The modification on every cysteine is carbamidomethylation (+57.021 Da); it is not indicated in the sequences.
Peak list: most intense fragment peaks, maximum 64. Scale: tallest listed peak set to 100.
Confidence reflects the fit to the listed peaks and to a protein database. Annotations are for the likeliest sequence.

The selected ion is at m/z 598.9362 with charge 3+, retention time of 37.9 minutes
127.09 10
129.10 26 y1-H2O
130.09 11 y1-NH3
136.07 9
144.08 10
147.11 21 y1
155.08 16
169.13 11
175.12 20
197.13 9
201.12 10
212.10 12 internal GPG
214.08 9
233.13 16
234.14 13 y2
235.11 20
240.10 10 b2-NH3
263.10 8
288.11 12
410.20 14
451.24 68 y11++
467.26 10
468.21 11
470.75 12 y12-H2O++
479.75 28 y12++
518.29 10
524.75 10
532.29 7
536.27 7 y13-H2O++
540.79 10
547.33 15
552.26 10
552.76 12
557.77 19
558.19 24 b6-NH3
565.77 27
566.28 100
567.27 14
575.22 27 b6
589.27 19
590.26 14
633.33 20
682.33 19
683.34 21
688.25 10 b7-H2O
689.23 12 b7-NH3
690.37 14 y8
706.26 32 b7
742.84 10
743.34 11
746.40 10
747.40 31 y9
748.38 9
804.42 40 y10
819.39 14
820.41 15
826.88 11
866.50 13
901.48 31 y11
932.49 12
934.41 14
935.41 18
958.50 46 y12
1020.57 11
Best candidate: QQGGGM[Oxidation]MMGPGGGGAASLSK
P(correct): 90%
PTMs: oxidation on M6 | Elemental formula: C70H119N23O26S3 | Mass error: +0.5 ppm | Backbone bonds with an ion: 9 of 19 | Protein: AT-rich interactive domain-containing protein 1B (ARID1B, Q8NFD5) | Residues: 456-475 | Residues whose order the peaks leave open: Q1-M6, G13-L18

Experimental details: Species: Homo sapiens. Experimental condition: strain: U2OS; treatment: untreated; time: 0 h; extract: His10-SUMO-2 conjugate purification (denaturing). Cleavage enzyme: trypsin. Fragmentation: HCD.